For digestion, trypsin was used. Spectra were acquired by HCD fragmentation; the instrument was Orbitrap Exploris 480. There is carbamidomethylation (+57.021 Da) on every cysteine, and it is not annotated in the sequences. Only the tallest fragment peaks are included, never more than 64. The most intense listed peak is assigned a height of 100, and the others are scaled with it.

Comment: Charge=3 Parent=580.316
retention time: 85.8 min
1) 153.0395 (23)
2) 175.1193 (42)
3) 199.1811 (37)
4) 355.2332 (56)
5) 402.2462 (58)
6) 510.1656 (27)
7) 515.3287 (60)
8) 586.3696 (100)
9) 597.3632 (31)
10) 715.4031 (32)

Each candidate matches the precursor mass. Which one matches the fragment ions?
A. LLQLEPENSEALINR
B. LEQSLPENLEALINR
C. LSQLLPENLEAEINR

The answer is LLQLEPENSEALINR, option A. Ion matches (b and y): 7 for A, 5 for B and 2 for C.

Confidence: 99%
What each peak is: {"y1": 175.1193, "a2": 199.1811, "b3": 355.2332, "y3": 402.2462, "y4": 515.3287, "y5": 586.3696, "b5": 597.3632, "y6": 715.4031}